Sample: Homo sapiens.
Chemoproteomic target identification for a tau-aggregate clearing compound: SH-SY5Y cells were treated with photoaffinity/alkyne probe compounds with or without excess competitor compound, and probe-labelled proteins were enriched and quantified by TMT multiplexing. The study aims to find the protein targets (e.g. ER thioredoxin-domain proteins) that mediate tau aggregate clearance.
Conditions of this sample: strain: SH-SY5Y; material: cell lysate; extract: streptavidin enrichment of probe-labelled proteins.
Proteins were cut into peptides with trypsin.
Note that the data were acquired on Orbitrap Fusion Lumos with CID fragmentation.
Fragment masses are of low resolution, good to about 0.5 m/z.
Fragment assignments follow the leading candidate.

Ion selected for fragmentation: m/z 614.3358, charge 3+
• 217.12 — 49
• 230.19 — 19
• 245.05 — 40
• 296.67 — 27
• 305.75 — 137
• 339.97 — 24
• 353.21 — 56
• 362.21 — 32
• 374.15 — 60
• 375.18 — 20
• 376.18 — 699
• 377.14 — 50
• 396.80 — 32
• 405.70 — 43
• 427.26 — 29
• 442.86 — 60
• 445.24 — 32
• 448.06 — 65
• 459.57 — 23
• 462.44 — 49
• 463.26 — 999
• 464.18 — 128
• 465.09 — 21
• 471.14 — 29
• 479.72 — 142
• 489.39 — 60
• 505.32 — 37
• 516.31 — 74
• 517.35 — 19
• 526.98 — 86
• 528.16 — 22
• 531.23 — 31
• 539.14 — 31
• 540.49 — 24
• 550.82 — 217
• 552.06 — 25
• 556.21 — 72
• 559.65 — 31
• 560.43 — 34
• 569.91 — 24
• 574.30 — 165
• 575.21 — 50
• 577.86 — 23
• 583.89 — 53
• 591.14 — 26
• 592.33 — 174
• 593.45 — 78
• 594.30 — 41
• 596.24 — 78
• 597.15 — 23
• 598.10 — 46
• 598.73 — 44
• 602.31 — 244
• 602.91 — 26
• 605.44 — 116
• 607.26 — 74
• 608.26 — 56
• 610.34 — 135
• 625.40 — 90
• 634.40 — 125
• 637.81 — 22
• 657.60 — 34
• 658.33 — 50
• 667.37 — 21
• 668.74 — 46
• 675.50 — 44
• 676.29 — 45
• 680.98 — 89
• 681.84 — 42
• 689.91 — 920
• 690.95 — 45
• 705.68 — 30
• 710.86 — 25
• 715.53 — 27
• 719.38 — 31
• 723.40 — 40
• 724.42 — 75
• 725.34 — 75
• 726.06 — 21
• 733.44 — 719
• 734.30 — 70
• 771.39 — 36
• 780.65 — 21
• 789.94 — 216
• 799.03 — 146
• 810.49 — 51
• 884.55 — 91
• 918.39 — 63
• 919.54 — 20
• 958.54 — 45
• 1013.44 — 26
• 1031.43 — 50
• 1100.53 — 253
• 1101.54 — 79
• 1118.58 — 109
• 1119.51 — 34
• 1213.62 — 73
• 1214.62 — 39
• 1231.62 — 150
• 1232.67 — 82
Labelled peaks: y1 +K(+229.16) (376.18), y2 +S (463.26), y3 +F (610.34), y3²⁺ (305.75), y4 +L (723.40), y5 +S (810.49), y7²⁺ +EL (526.98), y8²⁺ +N (583.89), y9²⁺ +T (634.40), y12²⁺ +ESI (799.03), b2 +ML (245.05), b3 +E (374.15), b5 +SI (574.30), b8 +TNE (918.39), b9 +L (1031.43), b10 +S (1118.58), b11 +L (1231.62), b12²⁺ +F (689.91), b13²⁺ +S (733.44), y2-H2O (445.24), y3-H2O (592.33), y9-H2O²⁺ (625.40), y12-H2O²⁺ (789.94), b7-H2O (771.39), b9-H2O (1013.44), b10-H2O (1100.53), b10-H2O²⁺ (550.82), b11-H2O (1213.62), b12-H2O²⁺ (680.98), a2 (217.12), b3 13C (375.18), y1 13C (377.14), y2 13C (464.18), b5 13C (575.21), y3-H2O 13C (593.45), b8 13C (919.54), b10 13C (1119.51), b11 13C (1232.67)
Putative IDs:
1) MLESITNELSLFSK(+229.16), 99%
Modified residues: a TMT 6/10/11-plex tag on K14
Chemical formula: C79[13C]4H138N17[15N]O26S
Calculated mass: 1839.9855 Da
Precursor mass error: +0.0 ppm
Intensity explained: 69%
Bond coverage: 11 of 13
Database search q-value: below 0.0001
Protein: Enhancer of mRNA-decapping protein 3 (EDC3, Q96F86)
Location: 374-387
Taxon: Homo sapiens
Neutral mass: 1839.986 Da
Order not shown by the fragments: M1-L2, S4-I5